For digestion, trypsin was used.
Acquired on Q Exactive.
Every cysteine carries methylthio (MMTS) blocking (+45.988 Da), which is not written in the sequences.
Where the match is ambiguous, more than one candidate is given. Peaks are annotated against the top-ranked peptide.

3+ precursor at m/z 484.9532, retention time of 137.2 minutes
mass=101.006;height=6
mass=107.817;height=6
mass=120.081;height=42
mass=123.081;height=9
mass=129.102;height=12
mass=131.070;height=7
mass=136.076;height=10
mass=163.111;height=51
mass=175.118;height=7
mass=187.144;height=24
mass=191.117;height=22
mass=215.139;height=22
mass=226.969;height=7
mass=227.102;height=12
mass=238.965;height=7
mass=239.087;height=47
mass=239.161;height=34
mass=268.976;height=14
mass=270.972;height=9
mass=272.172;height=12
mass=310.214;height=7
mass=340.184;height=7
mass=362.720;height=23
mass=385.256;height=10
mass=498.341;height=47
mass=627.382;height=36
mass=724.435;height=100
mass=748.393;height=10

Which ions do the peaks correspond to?
  724.435 y6
  498.341 y4
  627.382 y5
  187.144 a2
  362.720 y6^2+
  215.139 b2
  272.172 y2
  227.102 PE internal
  385.256 y3
  175.118 y1
  340.184 LPE internal
  310.214 b3-18

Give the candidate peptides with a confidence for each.
ITLSSNLPEIIPR
Assignment confidence: very strong

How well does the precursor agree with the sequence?
From the calculated m/z, 484.9522, an error of +2.1 ppm follows.

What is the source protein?
Phosphate system positive regulatory protein PHO81 (PHO81, P17442), residues 742 to 754.

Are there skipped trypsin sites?
No site was missed.